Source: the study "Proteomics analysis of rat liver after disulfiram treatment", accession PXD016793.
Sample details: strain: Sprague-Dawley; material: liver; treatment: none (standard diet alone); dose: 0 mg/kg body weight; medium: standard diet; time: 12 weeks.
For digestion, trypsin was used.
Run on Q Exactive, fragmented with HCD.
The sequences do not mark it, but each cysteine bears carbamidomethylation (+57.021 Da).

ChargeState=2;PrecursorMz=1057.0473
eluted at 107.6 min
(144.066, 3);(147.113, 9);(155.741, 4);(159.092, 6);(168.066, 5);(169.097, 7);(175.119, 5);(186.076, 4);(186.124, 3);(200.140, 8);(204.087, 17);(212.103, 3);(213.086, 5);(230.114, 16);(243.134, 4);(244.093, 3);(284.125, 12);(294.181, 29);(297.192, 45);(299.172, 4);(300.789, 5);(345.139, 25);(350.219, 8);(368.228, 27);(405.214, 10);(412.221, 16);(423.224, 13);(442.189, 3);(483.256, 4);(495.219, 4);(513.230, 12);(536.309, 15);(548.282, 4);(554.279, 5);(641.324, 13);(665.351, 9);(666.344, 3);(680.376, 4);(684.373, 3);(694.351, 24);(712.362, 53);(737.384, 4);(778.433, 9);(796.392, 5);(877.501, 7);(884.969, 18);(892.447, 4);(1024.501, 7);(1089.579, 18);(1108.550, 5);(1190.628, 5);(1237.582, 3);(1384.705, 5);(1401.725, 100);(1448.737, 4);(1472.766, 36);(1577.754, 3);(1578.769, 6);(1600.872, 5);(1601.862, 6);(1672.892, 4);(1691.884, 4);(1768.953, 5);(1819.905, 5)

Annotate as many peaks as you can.
147.11	y1
169.10	internal-PA
200.14	internal-AK
212.10	b2-H2O
213.09	b2-NH3
230.11	b2
243.13	internal-LE
244.09	internal-QD
284.13	internal-DPA
294.18	y2
297.19	internal-PAK
345.14	b3
368.23	internal-PAKA
405.21	y3-H2O
412.22	internal-DPAK
423.22	y3
442.19	b4
495.22	b5-H2O
513.23	b5
536.31	y4
554.28	internal-PDVLE
641.32	b6
665.35	y5
694.35	b7-H2O
712.36	b7
778.43	y6
877.50	y7
884.97	y16^2+
1024.50	b10
1089.58	y9
1190.63	y10
1384.71	y12-NH3
1401.73	y12
1448.74	b14
1472.77	y13
1600.87	y14
1601.86	y14 isotope
1768.95	y16
1819.91	b17

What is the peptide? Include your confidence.
TQDPAKAPNTPDVLEIEFK (secure, 99%)

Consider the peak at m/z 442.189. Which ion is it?
The peak at m/z 442.189 belongs to b4, i.e. the first 4 residues (TQDP), charge 1+.

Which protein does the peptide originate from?
Argininosuccinate synthase (Ass1, P09034), residues 210 to 228.